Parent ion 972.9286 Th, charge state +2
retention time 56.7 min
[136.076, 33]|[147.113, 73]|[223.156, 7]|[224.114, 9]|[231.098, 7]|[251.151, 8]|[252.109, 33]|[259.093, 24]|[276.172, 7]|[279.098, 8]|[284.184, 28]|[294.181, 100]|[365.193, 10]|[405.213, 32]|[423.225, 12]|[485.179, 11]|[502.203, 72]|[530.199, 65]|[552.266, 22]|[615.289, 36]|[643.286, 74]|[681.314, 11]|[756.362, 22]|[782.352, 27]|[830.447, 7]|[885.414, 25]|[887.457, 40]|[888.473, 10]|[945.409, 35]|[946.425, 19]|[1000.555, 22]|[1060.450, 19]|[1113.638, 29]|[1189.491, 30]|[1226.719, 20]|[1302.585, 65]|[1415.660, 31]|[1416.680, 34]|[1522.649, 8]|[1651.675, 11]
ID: YDNHLLEDYTEEEFK (confidence 0.99)
Chemical formula: C87H121N19O32 | Calculated monoisotopic mass: 1943.8425 Da | Precursor mass error: +0.1 ppm | Explained intensity: 81% | Backbone bonds with an ion: 12 of 14 | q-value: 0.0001 | Protein: Ribonucleoside-diphosphate reductase 1 subunit alpha (nrdA, P00452) | Taxon: Escherichia coli | Residues whose order the peaks leave open: Y1-D2, N3-H4
Assigned peaks:
mz,ion
136.076,immonium Y
147.113,y1+
223.156,int. HL-CO
224.114,int. NH-CO
231.098,int. TE
251.151,int. HL
252.109,int. NH
259.093,int. EE
276.172,y2-H2O+
279.098,b2+
294.181,y2+
365.193,int. NHL
405.213,y3-H2O+
423.225,y3+
502.203,a4+
530.199,b4+
552.266,y4+
615.289,a5+
643.286,b5+
681.314,y5+
756.362,b6+
782.352,y6+
885.414,b7+
945.409,y7+
1060.450,y8+
1189.491,y9+
1302.585,y10+
1415.660,y11+
1522.649,b12+
1651.675,b13+

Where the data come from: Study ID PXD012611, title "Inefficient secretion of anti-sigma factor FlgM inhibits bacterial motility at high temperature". Species sampled: Escherichia coli. Conditions of this sample: run type: fraction series; material: cells; pool: peptides of all growth temperatures (37°C and 42°C); extract: high pH reversed-phase peptide fraction. The protein sample was treated with trypsin for digestion. Source instrument: Q Exactive.